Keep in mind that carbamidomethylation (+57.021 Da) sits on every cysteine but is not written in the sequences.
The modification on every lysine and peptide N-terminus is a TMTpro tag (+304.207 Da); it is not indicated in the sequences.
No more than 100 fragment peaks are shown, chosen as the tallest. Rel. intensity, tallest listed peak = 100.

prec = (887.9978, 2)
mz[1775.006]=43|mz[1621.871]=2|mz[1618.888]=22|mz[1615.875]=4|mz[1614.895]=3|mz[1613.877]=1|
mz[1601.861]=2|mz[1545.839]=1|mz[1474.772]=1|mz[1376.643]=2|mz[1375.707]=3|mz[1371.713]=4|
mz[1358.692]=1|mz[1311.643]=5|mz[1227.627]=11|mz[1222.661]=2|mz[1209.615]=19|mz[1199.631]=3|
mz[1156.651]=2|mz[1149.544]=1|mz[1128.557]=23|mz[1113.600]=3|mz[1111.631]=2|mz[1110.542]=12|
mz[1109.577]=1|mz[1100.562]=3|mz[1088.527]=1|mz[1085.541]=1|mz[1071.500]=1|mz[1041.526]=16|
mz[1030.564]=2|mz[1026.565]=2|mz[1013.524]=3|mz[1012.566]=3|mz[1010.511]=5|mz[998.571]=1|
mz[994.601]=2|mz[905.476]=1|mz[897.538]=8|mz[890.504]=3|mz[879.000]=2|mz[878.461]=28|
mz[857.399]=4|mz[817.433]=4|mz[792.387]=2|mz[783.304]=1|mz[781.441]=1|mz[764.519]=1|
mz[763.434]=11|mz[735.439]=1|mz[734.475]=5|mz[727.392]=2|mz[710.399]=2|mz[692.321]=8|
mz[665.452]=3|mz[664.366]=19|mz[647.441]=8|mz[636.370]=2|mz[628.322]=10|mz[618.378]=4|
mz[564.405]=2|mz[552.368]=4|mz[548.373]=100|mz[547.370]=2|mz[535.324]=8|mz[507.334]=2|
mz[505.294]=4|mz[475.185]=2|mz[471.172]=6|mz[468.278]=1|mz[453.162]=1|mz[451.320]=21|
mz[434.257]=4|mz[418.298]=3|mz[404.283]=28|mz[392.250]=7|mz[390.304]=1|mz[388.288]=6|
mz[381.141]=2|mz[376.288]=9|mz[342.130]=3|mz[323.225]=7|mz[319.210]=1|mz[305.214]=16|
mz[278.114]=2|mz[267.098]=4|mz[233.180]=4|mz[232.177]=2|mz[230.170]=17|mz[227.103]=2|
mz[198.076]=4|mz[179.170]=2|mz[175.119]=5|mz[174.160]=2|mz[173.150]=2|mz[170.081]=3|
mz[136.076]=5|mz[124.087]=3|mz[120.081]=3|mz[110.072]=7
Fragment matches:
  451.320 y1 +K
  548.373 y2 +P
  647.441 y3 +V
  734.475 y4 +S
  897.538 y5 +Y
  1012.566 y6 +D
  1111.631 y7 +V
  1371.713 y9 +ME
  404.283 b1 +V
  535.324 b2 +M
  664.366 b3 +E
  763.434 b4 +V
  878.461 b5 +D
  1041.526 b6 +Y
  1128.557 b7 +S
  1227.627 b8 +V
  1222.661 y8-H2O
  1110.542 b7-H2O
  1209.615 b8-H2O
  376.288 a1
  507.334 a2
  636.370 a3
  735.439 a4
  1013.524 a6
  1100.562 a7
  1199.631 a8
  879.000 precursor-H2O(2+)
  475.185 internal-MEVD
  136.076 imm(Y)
  305.214 intact tag
Best match: VMEVDYSVPK
Certainty: very strong
Monoisotopic mass: 1773.9832 Da
Error: -1.2 ppm
Intensity explained: 58%
Bonds covered: 9 of 9
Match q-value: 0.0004
Neutral mass: 1773.981 Da
Order not fixed by the main ion series: none

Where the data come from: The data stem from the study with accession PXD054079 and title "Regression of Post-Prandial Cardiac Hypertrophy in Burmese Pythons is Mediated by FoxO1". Sample source (organism): Python bivittatus. Recorded for this sample: material: heart ventricle tissue; mixed: pooled feeding timepoints (TMT multiplex). The proteins were cleaved with trypsin. These spectra were measured on Q Exactive HF-X. Processing: isotope clusters collapsed and converted to charge 1; other peaks left as measured.